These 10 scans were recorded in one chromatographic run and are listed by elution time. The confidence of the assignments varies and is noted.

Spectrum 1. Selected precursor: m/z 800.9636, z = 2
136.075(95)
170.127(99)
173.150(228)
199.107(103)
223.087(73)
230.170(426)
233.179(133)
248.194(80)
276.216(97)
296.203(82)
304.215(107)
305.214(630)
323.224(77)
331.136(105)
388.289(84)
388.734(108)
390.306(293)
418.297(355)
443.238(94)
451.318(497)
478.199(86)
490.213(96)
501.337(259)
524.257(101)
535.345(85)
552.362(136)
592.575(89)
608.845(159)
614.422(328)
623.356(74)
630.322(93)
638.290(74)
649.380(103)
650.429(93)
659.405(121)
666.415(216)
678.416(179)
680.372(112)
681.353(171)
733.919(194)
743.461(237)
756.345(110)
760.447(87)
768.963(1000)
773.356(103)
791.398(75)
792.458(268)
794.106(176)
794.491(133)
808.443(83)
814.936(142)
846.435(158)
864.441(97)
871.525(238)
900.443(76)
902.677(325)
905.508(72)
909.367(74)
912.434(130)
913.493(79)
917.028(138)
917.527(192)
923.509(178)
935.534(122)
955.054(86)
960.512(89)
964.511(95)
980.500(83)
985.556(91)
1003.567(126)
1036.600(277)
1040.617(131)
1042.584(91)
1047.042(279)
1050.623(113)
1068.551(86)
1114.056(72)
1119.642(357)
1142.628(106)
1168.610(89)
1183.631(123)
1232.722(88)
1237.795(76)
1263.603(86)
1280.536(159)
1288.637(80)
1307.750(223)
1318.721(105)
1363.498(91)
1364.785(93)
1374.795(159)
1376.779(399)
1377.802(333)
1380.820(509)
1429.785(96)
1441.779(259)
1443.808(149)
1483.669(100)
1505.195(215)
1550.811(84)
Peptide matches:
1) (tmtpro)-LM(ox)IEQNTK(tmtpro) 99%
Fragment assignments: {"305.214": "tag ion", "388.734": "y4-H2O++", "390.306": "a1+", "418.297": "b1+", "451.318": "y1+", "501.337": "b2-CH4SO+", "535.345": "y2-NH3+", "552.362": "y2+", "614.422": "b3-CH4SO+", "649.380": "y3-NH3+", "650.429": "a3+", "666.415": "y3+", "678.416": "b3+", "743.461": "b4-CH4SO+", "768.963": "prec-CH4SO++", "792.458": "prec-NH3++", "905.508": "y5-H2O+", "923.509": "y5+", "985.556": "b6-CH4SO+", "1036.600": "y6+", "1183.631": "y7+"}

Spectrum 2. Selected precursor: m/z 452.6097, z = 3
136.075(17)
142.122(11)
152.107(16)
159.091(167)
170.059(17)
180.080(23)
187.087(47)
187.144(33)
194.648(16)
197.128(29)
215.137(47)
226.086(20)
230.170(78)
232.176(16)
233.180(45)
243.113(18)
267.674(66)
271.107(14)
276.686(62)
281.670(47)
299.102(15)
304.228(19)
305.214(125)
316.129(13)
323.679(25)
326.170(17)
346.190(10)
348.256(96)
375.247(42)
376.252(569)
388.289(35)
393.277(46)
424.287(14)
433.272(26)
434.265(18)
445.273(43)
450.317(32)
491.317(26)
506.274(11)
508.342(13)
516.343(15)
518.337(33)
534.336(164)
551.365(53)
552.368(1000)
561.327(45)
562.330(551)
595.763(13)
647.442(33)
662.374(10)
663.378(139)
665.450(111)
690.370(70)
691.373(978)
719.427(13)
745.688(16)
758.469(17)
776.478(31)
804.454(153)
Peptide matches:
1) (tmtpro)-GAQEITK(tmtpro) as its M+1 isotope 55%
2) other 45%
Fragment assignments: {"276.686": "y2++", "305.214": "tag ion", "433.272": "b2+", "552.368": "y2+", "561.327": "b3+", "562.330": "b3+ isotope", "647.442": "y3-H2O+", "662.374": "a4+", "663.378": "a4+ isotope", "665.450": "y3+", "690.370": "b4+", "691.373": "b4+ isotope", "776.478": "y4-H2O+"}

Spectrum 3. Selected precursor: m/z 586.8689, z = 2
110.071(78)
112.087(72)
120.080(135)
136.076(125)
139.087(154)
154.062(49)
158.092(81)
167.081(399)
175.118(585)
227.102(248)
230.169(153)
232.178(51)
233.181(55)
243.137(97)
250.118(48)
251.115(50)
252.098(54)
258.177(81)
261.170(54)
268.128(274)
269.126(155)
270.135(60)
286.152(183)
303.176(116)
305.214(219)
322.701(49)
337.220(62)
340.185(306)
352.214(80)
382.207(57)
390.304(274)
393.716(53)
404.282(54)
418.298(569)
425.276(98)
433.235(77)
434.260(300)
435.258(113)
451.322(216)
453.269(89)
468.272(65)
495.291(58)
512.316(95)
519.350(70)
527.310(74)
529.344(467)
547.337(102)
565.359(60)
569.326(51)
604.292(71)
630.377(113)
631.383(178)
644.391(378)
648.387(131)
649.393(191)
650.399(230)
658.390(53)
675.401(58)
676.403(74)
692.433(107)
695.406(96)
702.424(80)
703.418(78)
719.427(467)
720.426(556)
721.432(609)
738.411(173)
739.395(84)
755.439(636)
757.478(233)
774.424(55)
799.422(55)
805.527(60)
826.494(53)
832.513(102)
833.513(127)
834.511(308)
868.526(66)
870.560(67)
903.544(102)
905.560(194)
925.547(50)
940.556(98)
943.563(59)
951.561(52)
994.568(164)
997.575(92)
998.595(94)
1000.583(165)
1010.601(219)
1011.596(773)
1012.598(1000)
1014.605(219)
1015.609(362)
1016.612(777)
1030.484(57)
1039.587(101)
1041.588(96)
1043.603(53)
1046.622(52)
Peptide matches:
1) (tmtpro)-LPELLQR 99%
Fragment assignments: {"112.087": "imm(R-NH3)", "158.092": "y1-NH3+", "175.118": "y1+", "286.152": "y2-NH3+", "303.176": "y2+", "305.214": "tag ion", "340.185": "int(PEL)", "390.304": "a1+", "418.298": "b1+", "453.269": "int(PELL)", "512.316": "y4-NH3+", "529.344": "y4+", "644.391": "b3+", "658.390": "y5+", "738.411": "y6-NH3+", "755.439": "y6+", "757.478": "b4+", "870.560": "b5+"}

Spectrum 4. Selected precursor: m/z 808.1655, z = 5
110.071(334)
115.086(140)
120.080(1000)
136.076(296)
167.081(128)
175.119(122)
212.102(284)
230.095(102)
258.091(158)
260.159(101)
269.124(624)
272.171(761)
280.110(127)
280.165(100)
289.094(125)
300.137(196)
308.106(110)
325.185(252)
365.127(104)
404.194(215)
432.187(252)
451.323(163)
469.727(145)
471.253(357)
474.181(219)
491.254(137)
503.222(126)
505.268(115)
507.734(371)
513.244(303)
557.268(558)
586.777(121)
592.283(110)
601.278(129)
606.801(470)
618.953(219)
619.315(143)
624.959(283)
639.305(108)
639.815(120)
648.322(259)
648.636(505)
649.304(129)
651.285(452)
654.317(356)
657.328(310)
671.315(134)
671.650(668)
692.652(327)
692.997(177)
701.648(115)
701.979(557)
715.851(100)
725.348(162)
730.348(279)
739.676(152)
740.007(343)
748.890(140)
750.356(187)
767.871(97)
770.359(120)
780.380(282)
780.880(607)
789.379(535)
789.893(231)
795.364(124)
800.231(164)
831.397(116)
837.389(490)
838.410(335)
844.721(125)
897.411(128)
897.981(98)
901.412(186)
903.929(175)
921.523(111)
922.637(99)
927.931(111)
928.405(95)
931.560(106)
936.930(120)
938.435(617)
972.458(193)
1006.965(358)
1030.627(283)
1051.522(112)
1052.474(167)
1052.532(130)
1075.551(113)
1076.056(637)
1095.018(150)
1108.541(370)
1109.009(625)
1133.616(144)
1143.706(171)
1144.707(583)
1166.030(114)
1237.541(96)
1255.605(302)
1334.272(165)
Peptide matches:
1) (tmtpro)-GPC(cam)PDGHFYLEHSAAC(cam)LPC(cam)FC(cam)FGITSVC(cam)QSTR as its M+1 isotope 99%
Fragment assignments: {"110.071": "imm(H)", "120.080": "imm(F)", "136.076": "imm(Y)", "175.119": "y1+", "365.127": "int(C(cam)FG)", "469.727": "y8++", "491.254": "y4+", "513.244": "b7++", "586.777": "b8++", "601.278": "b13+++", "619.315": "b3+", "624.959": "b14+++", "648.636": "b15+++", "651.285": "y5+", "701.979": "b16+++", "715.851": "b10-H2O++", "739.676": "b17+++", "740.007": "b17+++ isotope", "750.356": "y6+", "780.380": "b11-H2O++", "780.880": "b11-H2O++ isotope", "789.379": "b11++", "831.397": "b5+", "837.389": "y7+", "901.412": "b13++", "927.931": "b14-H2O++", "936.930": "b14++", "938.435": "y8+", "972.458": "b15++", "1051.522": "y9+", "1052.474": "b16++", "1052.532": "y9+ isotope", "1108.541": "y10+", "1109.009": "b17++", "1237.541": "b19++", "1255.605": "y11+"}

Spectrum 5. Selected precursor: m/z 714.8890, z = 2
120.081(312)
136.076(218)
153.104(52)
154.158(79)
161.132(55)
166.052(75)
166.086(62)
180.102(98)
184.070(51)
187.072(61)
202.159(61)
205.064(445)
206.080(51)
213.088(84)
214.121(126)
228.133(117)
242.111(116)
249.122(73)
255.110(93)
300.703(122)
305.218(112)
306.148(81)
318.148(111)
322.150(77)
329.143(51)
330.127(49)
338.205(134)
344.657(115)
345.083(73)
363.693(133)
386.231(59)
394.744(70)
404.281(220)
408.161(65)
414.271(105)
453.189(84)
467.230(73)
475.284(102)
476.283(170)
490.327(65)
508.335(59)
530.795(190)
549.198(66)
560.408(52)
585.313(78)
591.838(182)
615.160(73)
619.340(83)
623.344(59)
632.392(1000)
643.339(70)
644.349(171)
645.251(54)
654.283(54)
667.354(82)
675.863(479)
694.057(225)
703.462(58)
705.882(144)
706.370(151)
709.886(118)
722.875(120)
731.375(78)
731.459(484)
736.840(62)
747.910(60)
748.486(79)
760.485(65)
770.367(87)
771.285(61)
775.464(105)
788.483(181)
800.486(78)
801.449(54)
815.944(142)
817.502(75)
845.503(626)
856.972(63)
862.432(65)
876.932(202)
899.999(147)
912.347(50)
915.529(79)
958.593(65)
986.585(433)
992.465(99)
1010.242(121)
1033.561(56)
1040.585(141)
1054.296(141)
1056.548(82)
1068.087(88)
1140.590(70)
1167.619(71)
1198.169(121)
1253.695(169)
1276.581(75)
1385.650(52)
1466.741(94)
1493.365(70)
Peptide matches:
1) (tmtpro)-VLDVNLM(ox)GTF 99%
Fragment assignments: {"120.081": "imm(F)", "166.086": "y1+", "249.122": "y2-H2O+", "318.148": "int(LM(ox)G)", "329.143": "int(DVN)", "404.281": "b1+", "632.392": "b3+", "703.462": "a4+", "705.882": "prec-H2O++", "706.370": "prec-NH3++", "731.459": "b4+", "845.503": "b5+", "958.593": "b6+"}

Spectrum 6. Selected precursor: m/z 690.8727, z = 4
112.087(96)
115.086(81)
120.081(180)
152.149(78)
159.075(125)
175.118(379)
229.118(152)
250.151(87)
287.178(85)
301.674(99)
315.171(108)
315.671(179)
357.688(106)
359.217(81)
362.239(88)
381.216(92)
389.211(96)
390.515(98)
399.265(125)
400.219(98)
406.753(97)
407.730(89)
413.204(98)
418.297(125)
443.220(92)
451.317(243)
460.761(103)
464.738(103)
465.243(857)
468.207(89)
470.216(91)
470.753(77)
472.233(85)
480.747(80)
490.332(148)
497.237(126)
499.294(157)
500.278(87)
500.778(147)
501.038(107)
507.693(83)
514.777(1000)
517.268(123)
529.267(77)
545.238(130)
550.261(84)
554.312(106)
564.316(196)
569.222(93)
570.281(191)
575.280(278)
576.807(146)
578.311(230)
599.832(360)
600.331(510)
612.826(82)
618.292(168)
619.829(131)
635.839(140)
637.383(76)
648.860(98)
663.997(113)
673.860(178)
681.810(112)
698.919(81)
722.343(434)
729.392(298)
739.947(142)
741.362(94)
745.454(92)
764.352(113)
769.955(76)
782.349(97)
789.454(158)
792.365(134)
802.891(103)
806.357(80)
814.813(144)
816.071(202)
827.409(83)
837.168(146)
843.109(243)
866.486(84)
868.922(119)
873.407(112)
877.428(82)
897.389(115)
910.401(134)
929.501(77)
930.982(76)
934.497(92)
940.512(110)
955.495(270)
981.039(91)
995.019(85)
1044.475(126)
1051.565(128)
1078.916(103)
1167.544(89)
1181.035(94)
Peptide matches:
1) (tmtpro)-GHMLADVVAIIGTQDIVFGEVDR as its M+1 isotope 99%
Fragment assignments: {"112.087": "imm(R-NH3)", "120.081": "imm(F)", "175.118": "y1+", "250.151": "b2++", "315.671": "b3++", "362.239": "b1+", "389.211": "y3+", "400.219": "int(IGTQ)", "407.730": "b5++", "465.243": "b6++", "499.294": "b2+", "514.777": "b7++", "564.316": "b8++", "575.280": "y5+", "599.832": "b9++", "600.331": "b9++ isotope", "722.343": "y6+", "934.497": "y8+"}

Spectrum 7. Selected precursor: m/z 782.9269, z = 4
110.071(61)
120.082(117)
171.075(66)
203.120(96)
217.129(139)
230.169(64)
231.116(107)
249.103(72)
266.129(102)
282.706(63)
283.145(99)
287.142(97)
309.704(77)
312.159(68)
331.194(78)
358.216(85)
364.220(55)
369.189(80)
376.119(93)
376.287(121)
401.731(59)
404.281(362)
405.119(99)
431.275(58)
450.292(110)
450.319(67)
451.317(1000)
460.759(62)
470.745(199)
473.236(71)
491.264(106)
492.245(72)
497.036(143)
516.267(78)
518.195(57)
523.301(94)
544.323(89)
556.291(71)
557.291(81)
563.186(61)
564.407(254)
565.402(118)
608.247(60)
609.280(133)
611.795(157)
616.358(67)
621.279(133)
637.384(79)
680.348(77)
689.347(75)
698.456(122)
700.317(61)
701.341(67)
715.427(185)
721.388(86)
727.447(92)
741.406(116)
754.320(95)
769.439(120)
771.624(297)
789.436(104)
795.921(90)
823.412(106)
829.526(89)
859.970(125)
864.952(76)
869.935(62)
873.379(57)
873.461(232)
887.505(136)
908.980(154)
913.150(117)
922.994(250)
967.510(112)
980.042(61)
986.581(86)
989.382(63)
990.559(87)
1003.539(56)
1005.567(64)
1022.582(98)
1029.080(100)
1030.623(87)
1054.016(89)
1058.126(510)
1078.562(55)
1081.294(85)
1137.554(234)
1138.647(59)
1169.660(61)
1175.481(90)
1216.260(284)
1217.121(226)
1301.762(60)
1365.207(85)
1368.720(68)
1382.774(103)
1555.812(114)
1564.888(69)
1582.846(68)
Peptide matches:
1) (tmtpro)-VPDVLFYDNIQHVIVMEDMLK(tmtpro) as its M+2 isotope 90%
Fragment assignments: {"110.071": "imm(H)", "120.082": "imm(F)", "282.706": "y2++", "376.119": "int(MED)", "376.287": "a1+", "404.281": "b1+", "451.317": "y1+", "564.407": "y2+", "616.358": "b3+", "715.427": "b4+", "864.952": "b12-NH3++", "873.461": "b12++", "922.994": "b13++", "1029.080": "b15++", "1138.647": "b7+"}

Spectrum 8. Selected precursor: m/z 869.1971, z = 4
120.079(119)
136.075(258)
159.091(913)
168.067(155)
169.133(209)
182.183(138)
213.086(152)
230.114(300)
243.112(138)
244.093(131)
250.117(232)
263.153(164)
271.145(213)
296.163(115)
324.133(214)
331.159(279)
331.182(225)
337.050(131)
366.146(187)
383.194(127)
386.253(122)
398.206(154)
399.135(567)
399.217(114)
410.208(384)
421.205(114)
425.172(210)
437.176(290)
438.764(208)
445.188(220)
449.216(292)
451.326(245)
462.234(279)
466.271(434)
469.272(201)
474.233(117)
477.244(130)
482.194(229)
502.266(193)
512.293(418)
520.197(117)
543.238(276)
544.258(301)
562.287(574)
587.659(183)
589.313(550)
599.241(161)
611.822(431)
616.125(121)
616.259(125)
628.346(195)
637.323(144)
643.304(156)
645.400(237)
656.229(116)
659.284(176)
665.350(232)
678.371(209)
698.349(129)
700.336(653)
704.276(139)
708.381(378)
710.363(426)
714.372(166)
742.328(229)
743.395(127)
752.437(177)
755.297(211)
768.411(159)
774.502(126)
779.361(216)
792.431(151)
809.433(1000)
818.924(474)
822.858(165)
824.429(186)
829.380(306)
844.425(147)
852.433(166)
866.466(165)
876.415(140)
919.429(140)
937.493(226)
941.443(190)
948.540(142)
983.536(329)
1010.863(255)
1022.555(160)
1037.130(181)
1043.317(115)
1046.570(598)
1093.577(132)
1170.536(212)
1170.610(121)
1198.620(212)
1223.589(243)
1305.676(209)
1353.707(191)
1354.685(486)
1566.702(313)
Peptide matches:
1) (tmtpro)-EEFVQWVELLPDTQTPSWLGLPNNAER as its M+1 isotope 60%
2) other 40%
Fragment assignments: {"120.079": "imm(F)", "159.091": "imm(W)", "398.206": "y7-H2O++", "700.336": "y6+", "710.363": "b3+", "809.433": "b4+", "852.433": "y8-H2O+", "937.493": "b5+", "983.536": "y9+", "1353.707": "y12+"}

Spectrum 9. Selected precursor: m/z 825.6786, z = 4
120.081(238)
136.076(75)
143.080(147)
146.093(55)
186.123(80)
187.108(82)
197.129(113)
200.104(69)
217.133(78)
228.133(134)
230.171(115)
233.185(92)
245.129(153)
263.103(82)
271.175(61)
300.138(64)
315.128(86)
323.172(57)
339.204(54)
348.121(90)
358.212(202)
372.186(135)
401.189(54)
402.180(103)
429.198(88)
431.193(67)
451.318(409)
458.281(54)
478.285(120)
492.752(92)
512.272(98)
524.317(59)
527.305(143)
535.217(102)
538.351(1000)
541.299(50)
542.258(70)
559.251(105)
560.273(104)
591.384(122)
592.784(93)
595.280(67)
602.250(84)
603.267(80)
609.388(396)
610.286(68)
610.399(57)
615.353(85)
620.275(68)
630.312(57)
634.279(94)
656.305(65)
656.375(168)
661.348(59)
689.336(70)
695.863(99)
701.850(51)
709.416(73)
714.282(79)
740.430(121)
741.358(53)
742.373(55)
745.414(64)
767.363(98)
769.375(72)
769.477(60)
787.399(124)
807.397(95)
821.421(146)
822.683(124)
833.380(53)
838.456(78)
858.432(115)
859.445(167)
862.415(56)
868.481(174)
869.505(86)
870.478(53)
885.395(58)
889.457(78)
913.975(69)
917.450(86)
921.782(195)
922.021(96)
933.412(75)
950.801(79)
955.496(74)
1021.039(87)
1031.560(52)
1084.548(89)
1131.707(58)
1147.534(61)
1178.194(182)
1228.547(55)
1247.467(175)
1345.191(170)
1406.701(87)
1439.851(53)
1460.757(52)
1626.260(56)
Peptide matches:
1) VSMELGGLAPFIVFDSANVDQAVAGAMASK(tmtpro) 90%
Fragment assignments: {"120.081": "imm(F)", "187.108": "b2+", "200.104": "int(AGA)", "228.133": "int(LGG)", "300.138": "b3-H2O+", "315.128": "int(DQA)", "339.204": "int(GLAP)", "348.121": "int(SME)", "358.212": "int(PFI)", "372.186": "int(SANV)", "431.193": "int(MELG)", "451.318": "y1+", "538.351": "y2+", "542.258": "b5-H2O+", "560.273": "b5+", "591.384": "y3-H2O+", "609.388": "y3+", "656.305": "b7-H2O+", "740.430": "y4+", "787.399": "b8+", "821.421": "prec-NH3++++", "858.432": "b9+", "868.481": "y6+", "955.496": "b10+", "1084.548": "b11-H2O+"}

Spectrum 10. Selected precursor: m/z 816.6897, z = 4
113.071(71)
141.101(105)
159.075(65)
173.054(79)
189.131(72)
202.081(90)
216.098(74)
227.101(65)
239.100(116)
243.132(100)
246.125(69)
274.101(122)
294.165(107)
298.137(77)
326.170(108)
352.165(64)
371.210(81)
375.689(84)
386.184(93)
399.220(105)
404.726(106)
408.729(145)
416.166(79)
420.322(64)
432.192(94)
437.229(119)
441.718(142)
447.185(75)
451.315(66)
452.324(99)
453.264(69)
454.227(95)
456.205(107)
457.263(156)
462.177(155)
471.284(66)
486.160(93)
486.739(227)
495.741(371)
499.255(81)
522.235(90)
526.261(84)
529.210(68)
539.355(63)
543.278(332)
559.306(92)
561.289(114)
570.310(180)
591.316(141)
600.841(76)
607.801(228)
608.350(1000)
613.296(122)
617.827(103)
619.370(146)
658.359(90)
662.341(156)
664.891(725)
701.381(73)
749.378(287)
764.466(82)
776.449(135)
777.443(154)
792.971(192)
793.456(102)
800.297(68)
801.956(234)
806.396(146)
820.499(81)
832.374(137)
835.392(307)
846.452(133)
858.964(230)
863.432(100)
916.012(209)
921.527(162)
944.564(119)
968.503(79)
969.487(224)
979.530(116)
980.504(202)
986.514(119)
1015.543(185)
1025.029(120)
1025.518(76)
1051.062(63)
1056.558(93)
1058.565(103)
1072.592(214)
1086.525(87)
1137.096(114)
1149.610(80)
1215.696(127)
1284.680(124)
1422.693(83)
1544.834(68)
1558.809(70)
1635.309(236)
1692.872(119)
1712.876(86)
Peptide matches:
1) (tmtpro)-DGNASGTTLLEALDC(cam)ILPPTRPTDK(tmtpro) 90%
Fragment assignments: {"216.098": "int(ASG)", "451.315": "y1+", "457.263": "int(TLLE)", "591.316": "b3+", "608.350": "y8++", "662.341": "b4+", "664.891": "y9++", "749.378": "b5+", "806.396": "b6+", "858.964": "y12++", "1015.543": "y15++", "1215.696": "y8+"}

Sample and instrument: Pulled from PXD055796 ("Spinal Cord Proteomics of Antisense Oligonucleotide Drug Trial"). In terms of species, the sample is from Homo sapiens. The sample: run type: fraction series; material: spinal cord tissue; extract: high-pH reversed-phase peptide fraction; fraction: 05. Proteolysis was carried out with trypsin. MS/MS on Orbitrap Astral, fragmentation by HCD.